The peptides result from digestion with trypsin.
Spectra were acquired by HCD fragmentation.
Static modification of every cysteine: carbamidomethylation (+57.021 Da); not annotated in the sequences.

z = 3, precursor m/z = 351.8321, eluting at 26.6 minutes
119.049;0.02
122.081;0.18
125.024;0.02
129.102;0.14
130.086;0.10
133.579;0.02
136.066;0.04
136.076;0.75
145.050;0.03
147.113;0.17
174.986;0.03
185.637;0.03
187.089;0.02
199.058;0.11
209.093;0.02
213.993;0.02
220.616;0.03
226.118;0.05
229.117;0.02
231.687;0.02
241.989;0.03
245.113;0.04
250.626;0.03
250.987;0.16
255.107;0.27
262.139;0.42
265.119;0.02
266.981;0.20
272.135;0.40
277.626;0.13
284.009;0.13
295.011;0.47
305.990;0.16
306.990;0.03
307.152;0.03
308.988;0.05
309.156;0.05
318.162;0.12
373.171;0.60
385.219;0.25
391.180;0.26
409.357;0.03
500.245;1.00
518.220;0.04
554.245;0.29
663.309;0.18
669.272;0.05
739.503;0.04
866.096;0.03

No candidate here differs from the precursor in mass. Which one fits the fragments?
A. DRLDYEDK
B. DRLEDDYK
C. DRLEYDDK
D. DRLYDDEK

Option A.

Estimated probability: 99%
Matched peaks: y1-H2O+ = 129.102; y1-NH3+ = 130.086; imm. Y = 136.076; y1+ = 147.113; y3-H2O++ = 187.089; int(LD) = 229.117; y2-NH3+ = 245.113; b4++ = 250.626; b2-NH3+ = 255.107; y2+ = 262.139; b2+ = 272.135; y4++ = 277.626; y3-H2O+ = 373.171; b3+ = 385.219; y3+ = 391.180; b4+ = 500.245; y4+ = 554.245; b5+ = 663.309; y5+ = 669.272